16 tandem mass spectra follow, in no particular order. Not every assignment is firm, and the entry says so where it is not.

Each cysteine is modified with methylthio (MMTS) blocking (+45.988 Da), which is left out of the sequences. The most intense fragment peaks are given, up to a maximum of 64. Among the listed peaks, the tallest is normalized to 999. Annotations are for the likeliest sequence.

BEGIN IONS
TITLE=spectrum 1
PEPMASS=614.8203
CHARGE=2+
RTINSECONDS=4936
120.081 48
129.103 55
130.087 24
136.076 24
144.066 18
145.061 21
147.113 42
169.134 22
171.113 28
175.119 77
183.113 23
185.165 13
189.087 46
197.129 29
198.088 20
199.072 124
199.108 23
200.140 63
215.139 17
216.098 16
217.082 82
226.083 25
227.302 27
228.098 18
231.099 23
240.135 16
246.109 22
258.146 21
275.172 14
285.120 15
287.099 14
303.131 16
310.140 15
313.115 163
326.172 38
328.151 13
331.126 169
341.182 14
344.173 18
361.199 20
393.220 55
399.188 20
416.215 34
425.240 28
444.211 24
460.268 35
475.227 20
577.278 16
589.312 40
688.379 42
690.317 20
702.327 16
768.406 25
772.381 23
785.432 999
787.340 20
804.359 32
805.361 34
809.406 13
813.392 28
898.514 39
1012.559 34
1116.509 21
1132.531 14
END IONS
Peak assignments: 175.119 (y1 +R) | 361.199 (y2 +W) | 460.268 (y3 +V) | 589.312 (y4 +E) | 688.379 (y5 +V) | 785.432 (y6 +P) | 393.220 (y6 2+) | 898.514 (y7 +I) | 1012.559 (y8 +N) | 217.082 (b2 +DT) | 331.126 (b3 +N) | 444.211 (b4 +I) | 344.173 (y2-NH3) | 768.406 (y6-NH3) | 199.072 (b2-H2O) | 313.115 (b3-H2O) | 189.087 (a2) | 303.131 (a3) | 416.215 (a4) | 169.134 (PV-CO internal) | 197.129 (PV internal) | 198.088 (TN-H2O internal) | 216.098 (TN internal) | 326.172 (PVE internal) | 425.240 (PVEV internal)
Ranking: {"DTNIPVEVWR": "confident"}
Intensity explained: 71% | Backbone bonds with an ion: 8 of 9 | Residues the ladder does not order: D1-T2

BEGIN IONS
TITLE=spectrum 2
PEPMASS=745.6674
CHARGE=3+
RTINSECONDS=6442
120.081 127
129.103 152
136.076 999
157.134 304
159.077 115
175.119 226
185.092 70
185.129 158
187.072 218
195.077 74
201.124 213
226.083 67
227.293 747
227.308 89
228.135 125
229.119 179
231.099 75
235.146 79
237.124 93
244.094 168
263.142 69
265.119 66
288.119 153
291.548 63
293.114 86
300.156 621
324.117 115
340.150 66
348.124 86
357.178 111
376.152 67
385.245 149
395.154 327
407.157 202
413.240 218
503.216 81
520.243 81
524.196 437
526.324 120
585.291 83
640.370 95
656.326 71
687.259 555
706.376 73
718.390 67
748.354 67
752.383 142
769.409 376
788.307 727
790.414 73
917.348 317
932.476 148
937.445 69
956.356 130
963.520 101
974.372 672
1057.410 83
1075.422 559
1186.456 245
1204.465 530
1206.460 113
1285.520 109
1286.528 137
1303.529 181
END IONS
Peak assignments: 175.119 (y1 +R) | 324.117 (y2 +C) | 395.154 (y3 +A) | 524.196 (y4 +E) | 687.259 (y5 +Y) | 788.307 (y6 +T) | 917.348 (y7 +E) | 974.372 (y8 +G) | 1075.422 (y9 +T) | 1204.465 (y10 +E) | 1303.529 (y11 +V) | 185.129 (b2 +IA) | 300.156 (b3 +D) | 413.240 (b4 +I) | 526.324 (b5 +L) | 640.370 (b6 +N) | 769.409 (b7 +E) | 932.476 (b8 +Y) | 956.356 (y8-H2O) | 1057.410 (y9-H2O) | 1186.456 (y10-H2O) | 1285.520 (y11-H2O) | 752.383 (b7-NH3) | 157.134 (a2) | 385.245 (a4) | 159.077 (TG internal) | 187.072 (AD internal) | 201.124 (DI-CO internal) | 226.083 (NE-H2O internal) | 228.135 (LN internal) | 229.119 (DI internal) | 231.099 (ET internal) | 235.146 (YV-CO internal) | 237.124 (TY-CO internal) | 244.094 (NE internal) | 263.142 (YV internal) | 265.119 (TY internal) | 288.119 (ETG internal) | 293.114 (EY internal) | 357.178 (LNE internal) | 407.157 (NEY internal) | 520.243 (LNEY internal) | 136.076 (immonium Y) | 1286.528 (y11-H2O M+1)
Ranking: {"IADILNEYVETGETYEACR": "confident"}
Intensity explained: 82% | Backbone bonds with an ion: 17 of 18 | Residues the ladder does not order: I1-A2

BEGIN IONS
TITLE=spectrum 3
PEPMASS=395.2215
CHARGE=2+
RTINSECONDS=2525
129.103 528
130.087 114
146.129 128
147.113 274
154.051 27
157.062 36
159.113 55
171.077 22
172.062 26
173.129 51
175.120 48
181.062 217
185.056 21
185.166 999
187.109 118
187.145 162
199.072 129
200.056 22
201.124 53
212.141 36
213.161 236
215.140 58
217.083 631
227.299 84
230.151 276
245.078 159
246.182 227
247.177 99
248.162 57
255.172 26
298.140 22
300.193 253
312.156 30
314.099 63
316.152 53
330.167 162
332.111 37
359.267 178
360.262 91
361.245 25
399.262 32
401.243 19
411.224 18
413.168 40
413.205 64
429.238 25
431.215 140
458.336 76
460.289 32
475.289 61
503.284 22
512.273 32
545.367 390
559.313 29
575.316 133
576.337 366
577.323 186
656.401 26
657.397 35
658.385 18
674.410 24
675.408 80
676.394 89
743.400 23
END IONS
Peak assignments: 147.113 (y1 +K) | 246.182 (y2 +V) | 359.267 (y3 +L) | 458.336 (y4 +V) | 545.367 (y5 +S) | 674.410 (y6 +E) | 245.078 (b2 +DE) | 332.111 (b3 +S) | 129.103 (y1-H2O) | 130.087 (y1-NH3) | 656.401 (y6-H2O) | 314.099 (b3-H2O) | 413.168 (b4-H2O) | 217.083 (a2) | 298.140 (ESV-H2O internal) | 300.193 (SVL internal) | 316.152 (ESV internal) | 399.262 (SVLV internal) | 429.238 (ESVL internal)
Ranking: {"DESVLVK": "confident"}
Intensity explained: 40% | Backbone bonds with an ion: 6 of 6 | Residues the ladder does not order: none

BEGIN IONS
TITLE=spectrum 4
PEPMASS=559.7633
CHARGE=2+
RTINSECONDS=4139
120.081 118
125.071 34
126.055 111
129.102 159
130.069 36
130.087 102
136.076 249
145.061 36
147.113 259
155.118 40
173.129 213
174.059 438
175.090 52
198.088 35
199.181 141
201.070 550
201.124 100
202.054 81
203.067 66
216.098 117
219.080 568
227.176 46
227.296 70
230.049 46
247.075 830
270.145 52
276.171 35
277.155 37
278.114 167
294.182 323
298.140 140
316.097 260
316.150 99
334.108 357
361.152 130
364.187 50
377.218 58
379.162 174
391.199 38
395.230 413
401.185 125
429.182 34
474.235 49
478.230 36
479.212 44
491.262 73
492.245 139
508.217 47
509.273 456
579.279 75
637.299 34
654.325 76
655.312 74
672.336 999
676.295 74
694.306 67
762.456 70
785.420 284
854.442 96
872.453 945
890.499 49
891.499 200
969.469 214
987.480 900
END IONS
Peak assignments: 147.113 (y1 +K) | 294.182 (y2 +F) | 395.230 (y3 +T) | 509.273 (y4 +N) | 672.336 (y5 +Y) | 785.420 (y6 +L) | 872.453 (y7 +S) | 987.480 (y8 +D) | 247.075 (b2 +MD) | 334.108 (b3 +S) | 129.102 (y1-H2O) | 130.087 (y1-NH3) | 276.171 (y2-H2O) | 277.155 (y2-NH3) | 377.218 (y3-H2O) | 491.262 (y4-H2O) | 492.245 (y4-NH3) | 654.325 (y5-H2O) | 655.312 (y5-NH3) | 854.442 (y7-H2O) | 969.469 (y8-H2O) | 316.097 (b3-H2O) | 429.182 (b4-H2O) | 219.080 (a2) | 173.129 (SL-CO internal) | 198.088 (NT-H2O internal) | 201.124 (SL internal) | 203.067 (DS internal) | 216.098 (NT internal) | 278.114 (YN internal) | 298.140 (DSL-H2O internal) | 316.150 (DSL internal) | 361.152 (YNT-H2O internal) | 364.187 (SLY internal) | 379.162 (YNT internal) | 391.199 (LYN internal) | 478.230 (SLYN internal) | 479.212 (DSLY internal) | 120.081 (immonium F) | 136.076 (immonium Y)
Ranking: {"MDSLYNTFK": "confident"}
Intensity explained: 79% | Backbone bonds with an ion: 8 of 8 | Residues the ladder does not order: none

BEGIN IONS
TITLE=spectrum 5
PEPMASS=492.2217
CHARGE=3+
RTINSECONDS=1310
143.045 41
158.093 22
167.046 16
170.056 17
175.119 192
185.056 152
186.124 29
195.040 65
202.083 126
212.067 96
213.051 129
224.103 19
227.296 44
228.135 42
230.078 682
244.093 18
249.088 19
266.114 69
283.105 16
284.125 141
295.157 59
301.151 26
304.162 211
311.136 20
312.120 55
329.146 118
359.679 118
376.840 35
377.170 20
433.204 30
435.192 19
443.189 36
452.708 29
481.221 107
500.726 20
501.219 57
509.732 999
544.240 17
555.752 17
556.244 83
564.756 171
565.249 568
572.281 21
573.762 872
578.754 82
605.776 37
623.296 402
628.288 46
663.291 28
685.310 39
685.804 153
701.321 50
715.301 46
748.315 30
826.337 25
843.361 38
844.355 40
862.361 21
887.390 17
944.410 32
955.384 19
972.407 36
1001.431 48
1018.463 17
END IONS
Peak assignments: 175.119 (y1 +R) | 304.162 (y2 +E) | 433.204 (y3 +E) | 295.157 (y4 2+ +R) | 359.679 (y5 2+ +E) | 452.708 (y7 2+ +GE) | 481.221 (y8 2+ +G) | 1018.463 (y9 +G) | 509.732 (y9 2+) | 573.762 (y10 2+ +Q) | 623.296 (y11 2+ +V) | 230.078 (b2 +DN) | 329.146 (b3 +V) | 158.093 (y1-NH3) | 572.281 (y4-NH3) | 701.321 (y5-NH3) | 887.390 (y7-NH3) | 944.410 (y8-NH3) | 1001.431 (y9-NH3) | 500.726 (y9-H2O 2+) | 501.219 (y9-NH3 2+) | 564.756 (y10-H2O 2+) | 565.249 (y10-NH3 2+) | 212.067 (b2-H2O) | 213.051 (b2-NH3) | 311.136 (b3-H2O) | 312.120 (b3-NH3) | 202.083 (a2) | 301.151 (a3) | 228.135 (VQ internal) | 244.093 (GGE internal) | 544.240 (EERE internal)
Ranking: {"DNVQGGGEEREER": "confident"}
Intensity explained: 78% | Backbone bonds with an ion: 10 of 12 | Residues the ladder does not order: D1-N2, G7-E8

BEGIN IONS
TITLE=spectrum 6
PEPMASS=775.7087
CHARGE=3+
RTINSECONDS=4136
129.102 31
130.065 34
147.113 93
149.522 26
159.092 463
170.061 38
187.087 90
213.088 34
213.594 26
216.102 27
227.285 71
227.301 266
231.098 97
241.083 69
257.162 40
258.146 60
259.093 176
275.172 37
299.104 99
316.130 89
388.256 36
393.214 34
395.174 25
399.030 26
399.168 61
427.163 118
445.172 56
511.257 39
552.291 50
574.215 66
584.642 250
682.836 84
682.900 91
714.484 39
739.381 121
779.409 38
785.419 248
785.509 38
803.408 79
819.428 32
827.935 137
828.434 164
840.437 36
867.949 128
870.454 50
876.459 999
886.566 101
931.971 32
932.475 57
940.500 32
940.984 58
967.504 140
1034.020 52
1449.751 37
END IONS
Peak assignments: 147.113 (y1 +K) | 275.172 (y2 +Q) | 388.256 (y3 +L) | 785.419 (y7) | 393.214 (y7 2+) | 779.409 (y13 2+) | 827.935 (y14 2+ +P) | 876.459 (y15 2+ +P) | 940.984 (y16 2+ +E) | 1034.020 (y17 2+ +W) | 259.093 (b2 +EE) | 445.172 (b3 +W) | 574.215 (b4 +E) | 129.102 (y1-H2O) | 257.162 (y2-H2O) | 258.146 (y2-NH3) | 867.949 (y15-NH3 2+) | 931.971 (y16-H2O 2+) | 932.475 (y16-NH3 2+) | 241.083 (b2-H2O) | 427.163 (b3-H2O) | 231.098 (a2) | 316.130 (EW internal) | 159.092 (immonium W) | 828.434 (y14 2+ M+1)
Ranking: {"EEWEPPQERPYVPGENLQK": "confident"}
Intensity explained: 62% | Backbone bonds with an ion: 9 of 18 | Residues the ladder does not order: Q7-V12, P13-N16

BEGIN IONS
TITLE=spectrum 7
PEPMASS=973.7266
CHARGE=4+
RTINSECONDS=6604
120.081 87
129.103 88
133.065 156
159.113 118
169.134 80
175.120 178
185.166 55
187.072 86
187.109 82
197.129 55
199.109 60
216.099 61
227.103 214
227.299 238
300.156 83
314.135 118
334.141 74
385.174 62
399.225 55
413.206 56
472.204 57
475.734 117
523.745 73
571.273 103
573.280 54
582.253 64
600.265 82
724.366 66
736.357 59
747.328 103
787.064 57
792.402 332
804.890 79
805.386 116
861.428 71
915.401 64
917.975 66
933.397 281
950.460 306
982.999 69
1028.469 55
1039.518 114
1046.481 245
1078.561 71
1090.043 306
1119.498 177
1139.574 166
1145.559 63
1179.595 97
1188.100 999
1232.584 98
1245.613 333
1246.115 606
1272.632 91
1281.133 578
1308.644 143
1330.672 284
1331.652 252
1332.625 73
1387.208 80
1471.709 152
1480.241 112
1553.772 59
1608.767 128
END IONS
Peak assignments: 175.120 (y1 +R) | 724.366 (y6) | 950.460 (y8 +PE) | 475.734 (y8 2+) | 1078.561 (y9 +K) | 1308.644 (y11 +TE) | 1471.709 (y12 +Y) | 736.357 (y12 2+) | 1608.767 (y13 +H) | 804.890 (y13 2+) | 861.428 (y14 2+ +L) | 917.975 (y15 2+ +L) | 1039.518 (y17 2+ +NE) | 1090.043 (y18 2+ +T) | 1139.574 (y19 2+ +V) | 1188.100 (y20 2+ +P) | 792.402 (y20 3+) | 1245.613 (y21 2+ +D) | 1281.133 (y22 2+ +A) | 1330.672 (y23 2+ +V) | 1387.208 (y24 2+ +L) | 1480.241 (y26 2+ +GE) | 1553.772 (y27 2+ +F) | 187.109 (b2 +VS) | 413.206 (b4 +PE) | 571.273 (b6 +SA) | 1119.498 (b11) | 1232.584 (b12 +L) | 1331.652 (b13 +V) | 1179.595 (y20-NH3 2+) | 159.113 (a2) | 169.134 (PV-CO internal) | 187.072 (GE internal) | 197.129 (PV internal) | 199.109 (PE-CO internal) | 216.099 (SQ internal) | 227.103 (PE internal) | 300.156 (GEL internal) | 314.135 (SPE internal) | 334.141 (FGE internal) | 385.174 (PESA internal) | 399.225 (GELV internal) | 472.204 (PESAS internal) | 600.265 (PESASQ internal) | 120.081 (immonium F) | 805.386 (y13 2+ M+1) | 1246.115 (y21 2+ M+1)
Ranking: {"VSPESASQFGELVADPVTNELLHYTEKPETFVSDR": "confident"}
Intensity explained: 81% | Backbone bonds with an ion: 22 of 34 | Residues the ladder does not order: V1-S2, P3-E4, S5-A6, S7-Q8, G10-E11, N19-E20, T25-E26, P28-E29, T30-D34

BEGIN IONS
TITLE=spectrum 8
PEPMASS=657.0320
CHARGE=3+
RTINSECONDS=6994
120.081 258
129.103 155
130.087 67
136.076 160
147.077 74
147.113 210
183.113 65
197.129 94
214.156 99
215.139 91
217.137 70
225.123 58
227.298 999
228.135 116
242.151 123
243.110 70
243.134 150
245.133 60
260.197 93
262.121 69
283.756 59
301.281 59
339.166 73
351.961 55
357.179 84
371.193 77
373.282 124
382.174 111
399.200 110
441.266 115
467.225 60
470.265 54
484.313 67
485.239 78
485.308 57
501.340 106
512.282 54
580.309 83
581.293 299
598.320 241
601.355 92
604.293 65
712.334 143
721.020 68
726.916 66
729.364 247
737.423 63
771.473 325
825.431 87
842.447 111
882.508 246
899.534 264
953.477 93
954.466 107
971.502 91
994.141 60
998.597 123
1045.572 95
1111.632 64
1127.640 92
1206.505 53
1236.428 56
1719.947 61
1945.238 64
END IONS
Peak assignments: 147.113 (y1 +K) | 260.197 (y2 +L) | 373.282 (y3 +L) | 501.340 (y4 +Q) | 771.473 (y7 +NGV) | 899.534 (y8 +Q) | 998.597 (y9 +V) | 1127.640 (y10 +E) | 242.151 (b2 +QL) | 371.193 (b3 +E) | 485.239 (b4 +N) | 598.320 (b5 +I) | 729.364 (b6 +M) | 842.447 (b7 +L) | 971.502 (b8 +E) | 129.103 (y1-H2O) | 130.087 (y1-NH3) | 484.313 (y4-NH3) | 882.508 (y8-NH3) | 225.123 (b2-NH3) | 467.225 (b4-H2O) | 580.309 (b5-H2O) | 581.293 (b5-NH3) | 712.334 (b6-NH3) | 953.477 (b8-H2O) | 954.466 (b8-NH3) | 214.156 (a2) | 215.139 (LE-CO internal) | 217.137 (IM-CO internal) | 228.135 (NI internal) | 243.110 (QN internal) | 243.134 (LE internal) | 245.133 (IM internal) | 339.166 (LEN-H2O internal) | 357.179 (LEN internal) | 399.200 (VQNG internal) | 470.265 (LENI internal)
Ranking: {"QLENIMLEVQNGVQLLK": "confident"}
Intensity explained: 60% | Backbone bonds with an ion: 13 of 16 | Residues the ladder does not order: Q1-L2, N11-V13

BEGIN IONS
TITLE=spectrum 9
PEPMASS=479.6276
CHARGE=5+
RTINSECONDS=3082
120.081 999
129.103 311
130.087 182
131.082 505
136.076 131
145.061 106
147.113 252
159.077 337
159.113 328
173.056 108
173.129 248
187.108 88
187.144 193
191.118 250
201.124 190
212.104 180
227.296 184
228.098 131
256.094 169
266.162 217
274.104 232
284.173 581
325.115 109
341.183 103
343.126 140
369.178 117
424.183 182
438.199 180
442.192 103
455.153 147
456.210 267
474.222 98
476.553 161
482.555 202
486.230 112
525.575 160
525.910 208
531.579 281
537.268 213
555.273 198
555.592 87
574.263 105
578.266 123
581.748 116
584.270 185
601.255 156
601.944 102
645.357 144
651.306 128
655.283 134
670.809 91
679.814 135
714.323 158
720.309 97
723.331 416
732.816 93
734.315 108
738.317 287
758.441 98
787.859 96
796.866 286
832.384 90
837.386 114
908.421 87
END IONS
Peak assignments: 147.113 (y1 +K) | 284.173 (y2 +H) | 486.230 (y4 +SD) | 601.255 (y5 +D) | 738.317 (y6 +H) | 837.386 (y7 +V) | 908.421 (y8 +A) | 651.306 (y11 2+ +HQQ) | 723.331 (y13 2+ +SG) | 482.555 (y13 3+) | 796.866 (y14 2+ +F) | 531.579 (y14 3+) | 832.384 (y15 2+ +A) | 584.270 (y16 3+ +S) | 173.056 (b2 +DG) | 274.104 (b3 +T) | 474.222 (b5 +IS) | 129.103 (y1-H2O) | 130.087 (y1-NH3) | 266.162 (y2-H2O) | 720.309 (y6-H2O) | 574.263 (y10-NH3 2+) | 714.323 (y13-H2O 2+) | 787.859 (y14-H2O 2+) | 256.094 (b3-H2O) | 369.178 (b4-H2O) | 456.210 (b5-H2O) | 555.273 (b6-H2O) | 145.061 (a2) | 131.082 (GT-CO internal) | 159.077 (GT internal) | 159.113 (SV-CO internal) | 173.129 (IS-CO internal) | 187.108 (SV internal) | 201.124 (IS internal) | 455.153 (HDSD internal) | 120.081 (immonium F)
Ranking: {"DGTISVASAFSGHQQAVHDSDHK": "confident"}
Intensity explained: 69% | Backbone bonds with an ion: 15 of 22 | Source protein: Guanosine deaminase (GSDA, Q94BU8) | Species: Arabidopsis thaliana | Residues the ladder does not order: D1-G2, I4-S5, V6-A7, S11-G12, H13-Q15, S20-D21

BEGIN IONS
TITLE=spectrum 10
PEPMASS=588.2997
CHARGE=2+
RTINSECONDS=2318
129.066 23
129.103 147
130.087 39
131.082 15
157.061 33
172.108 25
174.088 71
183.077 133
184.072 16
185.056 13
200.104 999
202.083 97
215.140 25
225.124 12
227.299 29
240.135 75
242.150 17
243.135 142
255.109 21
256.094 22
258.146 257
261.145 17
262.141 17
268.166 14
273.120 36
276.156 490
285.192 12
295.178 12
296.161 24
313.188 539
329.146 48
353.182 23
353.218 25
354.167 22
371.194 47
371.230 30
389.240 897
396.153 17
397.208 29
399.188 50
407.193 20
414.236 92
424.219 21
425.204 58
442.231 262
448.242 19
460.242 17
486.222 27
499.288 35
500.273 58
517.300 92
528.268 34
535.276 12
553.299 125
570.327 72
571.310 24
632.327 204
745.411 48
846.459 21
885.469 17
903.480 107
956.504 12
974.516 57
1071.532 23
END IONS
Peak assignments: 262.141 (y2 +DK) | 448.242 (y4 +SV) | 535.276 (y5 +S) | 632.327 (y6 +P) | 745.411 (y7 +L) | 846.459 (y8 +T) | 903.480 (y9 +G) | 974.516 (y10 +A) | 202.083 (b2 +NS) | 273.120 (b3 +A) | 129.103 (y1-H2O) | 130.087 (y1-NH3) | 885.469 (y9-H2O) | 956.504 (y10-H2O) | 184.072 (b2-H2O) | 185.056 (b2-NH3) | 255.109 (b3-H2O) | 256.094 (b3-NH3) | 174.088 (a2)
Ranking: {"NSAGTLPSSVDK": "probable"}
Intensity explained: 16% | Backbone bonds with an ion: 8 of 11 | Residues the ladder does not order: N1-S2, S9-V10, D11-K12

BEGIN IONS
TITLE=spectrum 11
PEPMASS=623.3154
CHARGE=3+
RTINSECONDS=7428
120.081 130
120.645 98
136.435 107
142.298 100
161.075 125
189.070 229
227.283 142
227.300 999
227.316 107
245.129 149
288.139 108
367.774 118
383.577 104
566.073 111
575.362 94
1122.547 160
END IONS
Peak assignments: 1122.547 (y10) | 189.070 (b2 +GM) | 288.139 (b3 +V) | 161.075 (a2) | 120.081 (immonium F)
Ranking: {"GMVLPFTPLAMSFDDVK": "possible"}

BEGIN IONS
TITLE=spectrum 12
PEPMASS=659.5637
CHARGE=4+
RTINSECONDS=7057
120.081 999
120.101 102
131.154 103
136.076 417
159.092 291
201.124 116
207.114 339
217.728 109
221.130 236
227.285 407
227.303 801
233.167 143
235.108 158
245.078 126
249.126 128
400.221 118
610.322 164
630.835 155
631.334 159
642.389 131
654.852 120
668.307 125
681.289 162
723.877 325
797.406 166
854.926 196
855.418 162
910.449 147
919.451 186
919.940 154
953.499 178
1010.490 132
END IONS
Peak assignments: 610.322 (y5) | 953.499 (y8 +ETI) | 630.835 (y11 2+ +GLH) | 723.877 (y12 2+ +W) | 797.406 (y13 2+ +F) | 854.926 (y14 2+ +D) | 919.451 (y15 2+ +E) | 855.418 (y21 3+) | 235.108 (b2 +AY) | 159.092 (y3-H2O 2+) | 910.449 (y15-H2O 2+) | 1010.490 (y17-H2O 2+) | 681.289 (b6-H2O) | 207.114 (a2) | 201.124 (TV internal) | 221.130 (TF-CO internal) | 245.078 (ED internal) | 249.126 (TF internal) | 120.081 (immonium F) | 136.076 (immonium Y) | 631.334 (y11 2+ M+1)
Ranking: {"AYTFDTVEDFWGLHETIFQTSK": "probable"}
Intensity explained: 68% | Backbone bonds with an ion: 9 of 21 | Source protein: Eukaryotic translation initiation factor isoform 4E (EIF(ISO)4E, O04663) | Species: Arabidopsis thaliana | Residues the ladder does not order: T3-V7, G12-H14, E15-I17, F18-K22

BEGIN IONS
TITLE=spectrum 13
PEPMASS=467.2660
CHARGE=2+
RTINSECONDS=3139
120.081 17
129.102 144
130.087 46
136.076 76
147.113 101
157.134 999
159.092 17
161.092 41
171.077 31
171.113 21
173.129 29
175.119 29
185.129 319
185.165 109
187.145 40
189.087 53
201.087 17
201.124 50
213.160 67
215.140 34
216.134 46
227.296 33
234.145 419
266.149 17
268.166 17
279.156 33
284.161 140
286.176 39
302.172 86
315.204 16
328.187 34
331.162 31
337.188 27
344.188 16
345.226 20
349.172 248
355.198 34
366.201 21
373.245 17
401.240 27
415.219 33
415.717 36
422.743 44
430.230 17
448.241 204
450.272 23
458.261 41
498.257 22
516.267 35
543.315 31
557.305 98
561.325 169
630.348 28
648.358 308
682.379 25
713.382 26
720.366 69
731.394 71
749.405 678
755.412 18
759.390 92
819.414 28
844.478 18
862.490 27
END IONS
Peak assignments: 147.113 (y1 +K) | 234.145 (y2 +S) | 349.172 (y3 +D) | 448.241 (y4 +V) | 561.325 (y5 +L) | 648.358 (y6 +S) | 749.405 (y7 +T) | 862.490 (y8 +L) | 185.129 (b2 +AL) | 286.176 (b3 +T) | 129.102 (y1-H2O) | 130.087 (y1-NH3) | 216.134 (y2-H2O) | 331.162 (y3-H2O) | 430.230 (y4-H2O) | 543.315 (y5-H2O) | 630.348 (y6-H2O) | 731.394 (y7-H2O) | 366.201 (y7-H2O 2+) | 844.478 (y8-H2O) | 422.743 (y8-H2O 2+) | 268.166 (b3-H2O) | 355.198 (b4-H2O) | 682.379 (b7-H2O) | 157.134 (a2) | 458.261 (precursor-H2O 2+) | 161.092 (TS-CO internal) | 171.077 (TS-H2O internal) | 173.129 (SL-CO internal) | 185.165 (LV-CO internal) | 187.145 (LT-CO internal) | 189.087 (TS internal) | 201.124 (SL internal) | 213.160 (LV internal) | 215.140 (LT internal) | 284.161 (LTS-H2O internal) | 302.172 (LTS internal) | 328.187 (LVD internal) | 401.240 (TSLV internal) | 415.219 (SLVD internal)
Ranking: {"ALTSLVDSK": "confident"}
Intensity explained: 86% | Backbone bonds with an ion: 8 of 8 | Residues the ladder does not order: none

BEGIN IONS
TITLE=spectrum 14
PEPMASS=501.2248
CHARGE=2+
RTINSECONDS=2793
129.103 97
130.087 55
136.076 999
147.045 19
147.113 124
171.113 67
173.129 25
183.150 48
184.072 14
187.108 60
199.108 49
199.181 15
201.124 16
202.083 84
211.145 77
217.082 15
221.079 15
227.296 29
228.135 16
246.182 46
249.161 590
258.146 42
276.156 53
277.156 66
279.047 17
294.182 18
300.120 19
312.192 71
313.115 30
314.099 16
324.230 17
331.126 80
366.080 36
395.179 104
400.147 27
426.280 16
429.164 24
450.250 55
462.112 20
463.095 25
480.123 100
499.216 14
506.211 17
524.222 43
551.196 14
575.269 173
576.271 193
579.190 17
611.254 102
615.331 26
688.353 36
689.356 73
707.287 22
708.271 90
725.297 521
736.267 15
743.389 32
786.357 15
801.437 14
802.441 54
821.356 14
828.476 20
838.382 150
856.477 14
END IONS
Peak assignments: 147.113 (y1 +K) | 246.182 (y2 +V) | 395.179 (y3 +C) | 524.222 (y4 +E) | 611.254 (y5 +S) | 725.297 (y6 +N) | 838.382 (y7 +I) | 277.156 (b2 +YI) | 129.103 (y1-H2O) | 130.087 (y1-NH3) | 506.211 (y4-H2O) | 707.287 (y6-H2O) | 708.271 (y6-NH3) | 821.356 (y7-NH3) | 249.161 (a2) | 184.072 (NS-H2O internal) | 202.083 (NS internal) | 217.082 (SE internal) | 228.135 (IN internal) | 279.047 (EC internal) | 313.115 (NSE-H2O internal) | 331.126 (NSE internal) | 366.080 (SEC internal) | 480.123 (NSEC internal) | 136.076 (immonium Y)
Ranking: {"YINSECVK": "confident"}
Intensity explained: 69% | Backbone bonds with an ion: 7 of 7 | Residues the ladder does not order: none

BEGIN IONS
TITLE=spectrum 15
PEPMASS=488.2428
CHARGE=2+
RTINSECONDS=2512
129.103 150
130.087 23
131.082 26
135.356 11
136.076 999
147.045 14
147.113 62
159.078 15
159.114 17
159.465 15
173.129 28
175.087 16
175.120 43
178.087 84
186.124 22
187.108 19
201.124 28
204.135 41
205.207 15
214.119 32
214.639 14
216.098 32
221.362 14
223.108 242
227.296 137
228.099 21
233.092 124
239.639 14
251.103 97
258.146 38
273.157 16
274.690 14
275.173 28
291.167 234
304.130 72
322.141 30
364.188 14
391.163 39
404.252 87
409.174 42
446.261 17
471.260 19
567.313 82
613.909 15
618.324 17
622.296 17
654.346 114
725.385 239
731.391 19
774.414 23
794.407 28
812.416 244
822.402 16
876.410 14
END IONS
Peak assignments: 147.113 (y1 +K) | 204.135 (y2 +G) | 291.167 (y3 +S) | 404.252 (y4 +I) | 567.313 (y5 +Y) | 654.346 (y6 +S) | 725.385 (y7 +A) | 812.416 (y8 +S) | 251.103 (b2 +YS) | 322.141 (b3 +A) | 409.174 (b4 +S) | 129.103 (y1-H2O) | 130.087 (y1-NH3) | 186.124 (y2-H2O) | 187.108 (y2-NH3) | 273.157 (y3-H2O) | 794.407 (y8-H2O) | 233.092 (b2-H2O) | 304.130 (b3-H2O) | 391.163 (b4-H2O) | 223.108 (a2) | 131.082 (SA-CO internal) | 159.078 (SA internal) | 173.129 (IS-CO internal) | 201.124 (IS internal) | 258.146 (ISG internal) | 364.188 (SYI internal) | 136.076 (immonium Y)
Ranking: {"YSASYISGK": "confident"}
Intensity explained: 82% | Backbone bonds with an ion: 8 of 8 | Residues the ladder does not order: none

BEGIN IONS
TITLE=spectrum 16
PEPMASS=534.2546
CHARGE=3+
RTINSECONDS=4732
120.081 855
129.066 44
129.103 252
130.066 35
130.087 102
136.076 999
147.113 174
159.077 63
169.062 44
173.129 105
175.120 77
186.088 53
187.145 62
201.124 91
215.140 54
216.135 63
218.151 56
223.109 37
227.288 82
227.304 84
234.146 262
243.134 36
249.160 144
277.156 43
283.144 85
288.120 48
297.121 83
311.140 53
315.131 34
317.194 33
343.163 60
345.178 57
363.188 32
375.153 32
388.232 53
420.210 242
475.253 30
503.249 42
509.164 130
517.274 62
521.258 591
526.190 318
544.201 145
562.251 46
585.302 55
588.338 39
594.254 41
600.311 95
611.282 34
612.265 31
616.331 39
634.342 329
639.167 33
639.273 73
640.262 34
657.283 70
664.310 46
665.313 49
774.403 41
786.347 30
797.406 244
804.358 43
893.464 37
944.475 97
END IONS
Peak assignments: 147.113 (y1 +K) | 234.146 (y2 +S) | 363.188 (y3 +E) | 420.210 (y4 +G) | 521.258 (y5 +T) | 634.342 (y6 +I) | 797.406 (y7 +Y) | 944.475 (y8 +F) | 315.131 (b3 +EGQ) | 544.201 (b5 +ND) | 657.283 (b6 +I) | 804.358 (b7 +F) | 129.103 (y1-H2O) | 130.087 (y1-NH3) | 216.135 (y2-H2O) | 345.178 (y3-H2O) | 503.249 (y5-H2O) | 616.331 (y6-H2O) | 169.062 (b2-H2O) | 297.121 (b3-H2O) | 526.190 (b5-H2O) | 639.273 (b6-H2O) | 640.262 (b6-NH3) | 786.347 (b7-H2O) | 159.077 (a2) | 186.088 (GQ internal) | 187.145 (IT-CO internal) | 215.140 (IT internal) | 249.160 (YI-CO internal) | 277.156 (YI internal) | 283.144 (FY-CO internal) | 288.120 (TGE internal) | 311.140 (FY internal) | 343.163 (NDI internal) | 375.153 (TGES internal) | 120.081 (immonium F) | 136.076 (immonium Y)
Ranking: {"EGQNDIFYITGESK": "confident"}
Intensity explained: 80% | Backbone bonds with an ion: 10 of 13 | Residues the ladder does not order: E1-Q3, N4-D5

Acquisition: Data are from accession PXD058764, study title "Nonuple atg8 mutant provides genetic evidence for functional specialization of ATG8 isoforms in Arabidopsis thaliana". The material is from Arabidopsis thaliana. Digestion enzyme: trypsin. Measured on Orbitrap Exploris 480 (HCD).